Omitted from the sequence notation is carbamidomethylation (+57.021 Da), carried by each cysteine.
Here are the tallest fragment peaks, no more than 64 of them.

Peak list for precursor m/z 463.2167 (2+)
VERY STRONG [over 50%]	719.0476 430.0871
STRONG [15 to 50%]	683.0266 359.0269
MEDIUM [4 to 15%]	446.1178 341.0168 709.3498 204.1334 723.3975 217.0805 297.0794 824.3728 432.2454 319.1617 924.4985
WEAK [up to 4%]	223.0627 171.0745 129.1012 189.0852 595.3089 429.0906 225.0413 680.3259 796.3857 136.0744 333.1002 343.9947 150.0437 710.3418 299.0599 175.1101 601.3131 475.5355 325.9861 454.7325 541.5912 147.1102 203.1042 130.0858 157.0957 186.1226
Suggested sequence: TDNYLN[+0.9840]GK
Conf.: 90%
Molecular formula: C39H60N10O16; Explained intensity: 14%; Backbone bonds with an ion: 7 of 7; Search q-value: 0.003; Observed mass: 924.419 Da; Order not fixed by the main ion series: none
Fragment ions: 709.35 (y6), 204.13 (y2), 217.08 (b2), 824.37 (y7), 432.25 (y4), 319.16 (y3), 129.10 (y1-H2O), 189.09 (a2), 595.31 (y5), 136.07 (immonium Y), 147.11 (y1), 130.09 (y1-NH3), 186.12 (y2-H2O)

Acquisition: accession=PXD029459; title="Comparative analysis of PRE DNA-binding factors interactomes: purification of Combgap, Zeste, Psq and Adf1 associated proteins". The sample is from Drosophila melanogaster. Affinity purification coupled to mass spectrometry was used to identify proteins associated with four Polycomb Response Element DNA-binding factors (Combgap, Psq, Zeste and Adf1) in Drosophila. Nuclear extracts from S2 cells were immunoprecipitated with polyclonal antibodies against each factor or with non-immune rabbit IgG as a control, each in triplicate. Recorded for this sample: strain: S2 cells; material: nuclear extract; extract: immunoprecipitation eluate. Digestion was done with trypsin. Instrument of acquisition: Orbitrap Fusion Lumos.